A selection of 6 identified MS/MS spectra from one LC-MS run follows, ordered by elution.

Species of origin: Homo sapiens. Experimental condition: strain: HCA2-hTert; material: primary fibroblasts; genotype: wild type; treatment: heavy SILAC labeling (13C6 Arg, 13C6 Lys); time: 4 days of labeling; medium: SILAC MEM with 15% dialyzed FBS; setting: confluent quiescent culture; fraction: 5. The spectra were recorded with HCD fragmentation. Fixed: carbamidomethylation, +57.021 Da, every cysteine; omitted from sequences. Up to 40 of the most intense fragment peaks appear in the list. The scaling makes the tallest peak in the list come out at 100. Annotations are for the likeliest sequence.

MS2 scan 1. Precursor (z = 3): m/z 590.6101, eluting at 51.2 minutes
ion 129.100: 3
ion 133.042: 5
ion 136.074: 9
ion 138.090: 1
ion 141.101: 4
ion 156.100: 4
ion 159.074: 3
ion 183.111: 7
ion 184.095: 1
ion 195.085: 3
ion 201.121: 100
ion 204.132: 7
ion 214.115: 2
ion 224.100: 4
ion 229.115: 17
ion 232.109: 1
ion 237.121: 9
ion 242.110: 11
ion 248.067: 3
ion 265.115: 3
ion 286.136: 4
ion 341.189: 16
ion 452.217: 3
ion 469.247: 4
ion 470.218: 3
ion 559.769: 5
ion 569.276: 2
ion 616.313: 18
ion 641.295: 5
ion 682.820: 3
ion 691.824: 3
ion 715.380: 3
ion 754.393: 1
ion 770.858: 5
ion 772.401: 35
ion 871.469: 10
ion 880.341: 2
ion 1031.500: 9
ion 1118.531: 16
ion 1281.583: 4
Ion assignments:
m/z 204.132: y2
m/z 341.189: y3
m/z 469.247: y4
m/z 616.313: y5
m/z 715.380: y6
m/z 772.401: y7
m/z 871.469: y8
m/z 1031.500: y9
m/z 1118.531: y10
m/z 559.769: y10++
m/z 1281.583: y11
m/z 641.295: y11++
m/z 691.824: y12++
m/z 770.858: y14++
m/z 229.115: b2
m/z 286.136: b3
m/z 129.100: y1-H2O
m/z 452.217: y4-NH3
m/z 682.820: y12-H2O++
m/z 470.218: b5-H2O
m/z 880.341: b8-H2O
m/z 201.121: a2
m/z 159.074: int(GT)
m/z 195.085: int(HG)
m/z 237.121: int(TY-CO)
m/z 248.067: int(SC)
m/z 265.115: int(TY)
m/z 133.042: Imm-C(cam)
m/z 136.074: Imm-Y
Possible peptides:
1. DLGTTYSCVGVFQHGK with an M+1 precursor, probability 0.90
Bond coverage: 13 of 15

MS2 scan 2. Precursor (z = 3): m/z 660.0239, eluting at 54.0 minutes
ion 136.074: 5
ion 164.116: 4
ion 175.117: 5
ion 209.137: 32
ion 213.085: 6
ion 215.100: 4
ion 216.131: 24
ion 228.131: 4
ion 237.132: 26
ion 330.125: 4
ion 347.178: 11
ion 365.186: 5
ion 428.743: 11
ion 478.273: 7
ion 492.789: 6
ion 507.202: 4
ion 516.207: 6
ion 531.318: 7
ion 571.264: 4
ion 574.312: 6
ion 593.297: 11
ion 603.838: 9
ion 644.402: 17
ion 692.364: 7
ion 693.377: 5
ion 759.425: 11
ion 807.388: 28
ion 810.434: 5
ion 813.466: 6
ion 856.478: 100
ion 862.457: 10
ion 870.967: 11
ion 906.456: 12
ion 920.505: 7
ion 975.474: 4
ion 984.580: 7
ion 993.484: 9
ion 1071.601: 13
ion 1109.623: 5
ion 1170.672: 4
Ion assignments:
m/z 175.117: y1
m/z 531.318: y5
m/z 644.402: y6
m/z 759.425: y7
m/z 856.478: y8
m/z 428.743: y8++
m/z 984.580: y9
m/z 492.789: y9++
m/z 1071.601: y10
m/z 1170.672: y11
m/z 870.967: y16++
m/z 920.505: y17++
m/z 237.132: b2
m/z 365.186: b3
m/z 478.273: b4
m/z 593.297: b5
m/z 692.364: b6
m/z 807.388: b7
m/z 906.456: b8
m/z 993.484: b9
m/z 862.457: y16-NH3++
m/z 347.178: b3-H2O
m/z 975.474: b9-H2O
m/z 209.137: a2
m/z 213.085: int(PD)
m/z 215.100: int(DV)
m/z 216.131: int(SK)
m/z 228.131: int(VQ)
m/z 330.125: int(DVD)
Possible peptides:
1. HVQIDVDVSKPDLTAALR with an M+1 precursor, probability 0.90
Bond coverage: 14 of 17; Protein: Vimentin (VIM, P08670)

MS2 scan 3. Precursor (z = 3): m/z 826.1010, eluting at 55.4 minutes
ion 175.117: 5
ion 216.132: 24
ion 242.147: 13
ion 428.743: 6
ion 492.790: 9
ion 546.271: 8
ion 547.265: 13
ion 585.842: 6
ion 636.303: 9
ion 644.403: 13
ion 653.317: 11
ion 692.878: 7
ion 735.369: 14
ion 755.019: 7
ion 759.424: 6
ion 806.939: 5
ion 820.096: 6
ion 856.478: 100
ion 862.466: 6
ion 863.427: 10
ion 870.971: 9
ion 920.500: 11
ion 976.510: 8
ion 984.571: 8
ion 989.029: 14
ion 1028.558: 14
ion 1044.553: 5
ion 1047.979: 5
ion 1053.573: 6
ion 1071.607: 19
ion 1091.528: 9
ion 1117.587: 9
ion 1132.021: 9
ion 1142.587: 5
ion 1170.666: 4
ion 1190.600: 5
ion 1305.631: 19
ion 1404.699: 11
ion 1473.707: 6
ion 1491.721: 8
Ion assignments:
m/z 175.117: y1
m/z 644.403: y6
m/z 759.424: y7
m/z 856.478: y8
m/z 428.743: y8++
m/z 984.571: y9
m/z 492.790: y9++
m/z 1071.607: y10
m/z 1170.666: y11
m/z 585.842: y11++
m/z 692.878: y13++
m/z 806.939: y15++
m/z 870.971: y16++
m/z 920.500: y17++
m/z 989.029: y18++
m/z 1117.587: y20++
m/z 242.147: b2
m/z 636.303: b5
m/z 735.369: b6
m/z 863.427: b7
m/z 976.510: b8
m/z 1091.528: b9
m/z 546.271: b9++
m/z 1190.600: b10
m/z 1305.631: b11
m/z 653.317: b11++
m/z 1404.699: b12
m/z 1491.721: b13
m/z 1044.553: y19-NH3++
m/z 1473.707: b13-H2O
m/z 1142.587: b21-NH3++
m/z 820.096: precursor-NH3+++
m/z 216.132: int(SK)
Possible peptides:
1. IQEQHVQIDVDVSKPDLTAALR with an M+1 precursor, probability 0.90
Bond coverage: 15 of 21; Protein: Vimentin (VIM, P08670)

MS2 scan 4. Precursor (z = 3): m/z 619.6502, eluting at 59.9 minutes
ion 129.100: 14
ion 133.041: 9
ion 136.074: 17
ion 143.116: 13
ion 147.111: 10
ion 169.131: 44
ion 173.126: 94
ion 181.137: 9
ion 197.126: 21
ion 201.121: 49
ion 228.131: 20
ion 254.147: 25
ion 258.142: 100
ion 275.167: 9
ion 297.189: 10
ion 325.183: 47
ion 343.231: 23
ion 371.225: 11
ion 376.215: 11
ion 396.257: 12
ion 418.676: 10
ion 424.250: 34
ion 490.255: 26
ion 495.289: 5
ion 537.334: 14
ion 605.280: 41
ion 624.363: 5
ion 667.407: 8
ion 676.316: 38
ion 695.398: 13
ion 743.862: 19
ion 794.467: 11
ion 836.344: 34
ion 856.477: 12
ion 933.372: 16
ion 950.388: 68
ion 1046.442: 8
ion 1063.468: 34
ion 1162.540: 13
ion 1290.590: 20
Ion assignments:
m/z 147.111: y1
m/z 275.167: y3
m/z 376.215: y4
m/z 490.255: y5
m/z 605.280: y6
m/z 676.316: y7
m/z 836.344: y8
m/z 418.676: y8++
m/z 950.388: y9
m/z 1063.468: y10
m/z 1162.540: y11
m/z 1290.590: y13
m/z 743.862: y15++
m/z 201.121: b2
m/z 258.142: b3
m/z 371.225: b4
m/z 624.363: b7
m/z 695.398: b8
m/z 794.467: b9
m/z 129.100: y1-H2O
m/z 1046.442: y10-NH3
m/z 173.126: a2
m/z 343.231: a4
m/z 667.407: a8
m/z 169.131: int(PV-CO)
m/z 197.126: int(PV)
m/z 228.131: int(IN)
m/z 254.147: int(PVG)
m/z 325.183: int(PVGA)
m/z 424.250: int(PVGAV)
m/z 537.334: int(PVGAVI)
m/z 133.041: Imm-C(cam)
Possible peptides:
1. SLGLPVGAVINCADNTGAK, probability 0.99
Bond coverage: 15 of 18; Protein: Large ribosomal subunit protein uL14 (RPL23, P62829)

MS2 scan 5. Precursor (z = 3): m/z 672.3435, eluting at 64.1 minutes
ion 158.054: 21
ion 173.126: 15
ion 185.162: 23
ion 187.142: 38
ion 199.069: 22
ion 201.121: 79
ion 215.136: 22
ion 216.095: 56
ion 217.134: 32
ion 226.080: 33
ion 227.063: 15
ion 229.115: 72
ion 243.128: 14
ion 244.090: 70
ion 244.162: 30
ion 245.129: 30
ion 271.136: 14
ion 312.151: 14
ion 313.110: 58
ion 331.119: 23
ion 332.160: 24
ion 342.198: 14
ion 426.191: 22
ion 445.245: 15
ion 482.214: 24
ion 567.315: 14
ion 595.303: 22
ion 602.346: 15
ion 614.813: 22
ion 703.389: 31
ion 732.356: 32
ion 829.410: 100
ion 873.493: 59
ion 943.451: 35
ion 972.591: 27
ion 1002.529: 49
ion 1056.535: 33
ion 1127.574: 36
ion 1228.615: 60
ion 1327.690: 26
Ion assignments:
m/z 482.214: y4
m/z 595.303: y5
m/z 732.356: y6
m/z 829.410: y7
m/z 943.451: y8
m/z 1056.535: y9
m/z 1127.574: y10
m/z 1228.615: y11
m/z 614.813: y11++
m/z 1327.690: y12
m/z 244.090: b2
m/z 331.119: b3
m/z 226.080: b2-H2O
m/z 227.063: b2-NH3
m/z 313.110: b3-H2O
m/z 426.191: b4-H2O
m/z 216.095: a2
m/z 173.126: int(SL-CO)
m/z 201.121: int(SL)
m/z 217.134: int(LM-CO)
m/z 245.129: int(LM)
m/z 332.160: int(SLM)
m/z 445.245: int(SLML)
Possible peptides:
1. NESLMLVTALNPHIGYDK, probability 0.99
Bond coverage: 11 of 17; Protein: Fumarate hydratase, mitochondrial (FH, P07954)

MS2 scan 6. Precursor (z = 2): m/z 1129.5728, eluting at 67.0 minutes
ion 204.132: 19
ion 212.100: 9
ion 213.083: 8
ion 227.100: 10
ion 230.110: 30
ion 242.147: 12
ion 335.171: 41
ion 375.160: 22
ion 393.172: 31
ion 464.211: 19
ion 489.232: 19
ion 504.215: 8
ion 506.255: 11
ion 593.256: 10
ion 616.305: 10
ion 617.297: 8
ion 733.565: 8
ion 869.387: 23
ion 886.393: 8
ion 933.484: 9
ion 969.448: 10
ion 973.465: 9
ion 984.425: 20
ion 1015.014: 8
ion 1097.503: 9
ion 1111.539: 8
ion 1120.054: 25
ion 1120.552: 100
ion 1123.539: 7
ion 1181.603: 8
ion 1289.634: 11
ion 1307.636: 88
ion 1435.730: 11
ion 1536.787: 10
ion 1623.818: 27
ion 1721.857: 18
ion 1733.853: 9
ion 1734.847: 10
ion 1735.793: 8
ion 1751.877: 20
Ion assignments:
m/z 204.132: y2
m/z 335.171: y3
m/z 464.211: y4
m/z 593.256: y5
m/z 869.387: y7
m/z 984.425: y8
m/z 1097.503: y9
m/z 1307.636: y11
m/z 1435.730: y12
m/z 1536.787: y13
m/z 1623.818: y14
m/z 1751.877: y15
m/z 230.110: b2
m/z 393.172: b3
m/z 506.255: b4
m/z 1289.634: y11-H2O
m/z 1733.853: y15-H2O
m/z 1734.847: y15-NH3
m/z 212.100: b2-H2O
m/z 213.083: b2-NH3
m/z 375.160: b3-H2O
m/z 489.232: b4-NH3
m/z 616.305: b5-H2O
m/z 1120.054: precursor-H2O++
m/z 1120.552: precursor-NH3++
m/z 242.147: int(LQ)
Possible peptides:
1. QTYLQSTKPIIDLYEEMGK with an M+1 precursor, probability 0.90
Bond coverage: 14 of 18; Protein: UMP-CMP kinase (CMPK1, P30085)